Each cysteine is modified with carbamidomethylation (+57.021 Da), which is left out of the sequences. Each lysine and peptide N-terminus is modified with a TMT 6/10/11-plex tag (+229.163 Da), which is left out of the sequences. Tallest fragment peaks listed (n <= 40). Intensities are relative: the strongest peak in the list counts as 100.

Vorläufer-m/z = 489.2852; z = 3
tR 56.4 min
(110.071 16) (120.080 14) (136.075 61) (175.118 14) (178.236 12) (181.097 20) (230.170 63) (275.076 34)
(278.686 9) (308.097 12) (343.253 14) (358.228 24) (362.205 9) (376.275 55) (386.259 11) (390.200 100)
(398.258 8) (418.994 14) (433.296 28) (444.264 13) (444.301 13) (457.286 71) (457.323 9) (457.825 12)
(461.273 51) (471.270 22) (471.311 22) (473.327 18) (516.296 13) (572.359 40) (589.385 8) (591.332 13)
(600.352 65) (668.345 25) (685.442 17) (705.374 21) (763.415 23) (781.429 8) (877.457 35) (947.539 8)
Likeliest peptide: LQEYNVGGK
ID confidence: near certain
Lower-ranked matches: nothing close
Modified residues: only the fixed ones; Molecular formula: C60[13C]8H110N14[15N]2O19; Error: -0.3 ppm; Matched intensity: 40%; Backbone bonds with an ion: 7 of 8; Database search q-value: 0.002; Taxon: Felis catus; Neutral mass: 1464.834 Da
Fragment annotation: y1 at 376.28 | y2 at 433.30 | y4 at 589.39 | b1 at 343.25 | b2 at 471.31 | b3 at 600.35 | b4 at 763.42 | b5 at 877.46 | a3 at 572.36 | imm Y at 136.08 | cleaved tag at 230.17

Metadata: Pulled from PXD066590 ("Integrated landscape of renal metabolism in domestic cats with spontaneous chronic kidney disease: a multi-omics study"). The sample was taken from Felis catus. Sample conditions: material: kidney cortex. Proteins were subjected to digestion with trypsin. Instrument used: Orbitrap Fusion Lumos.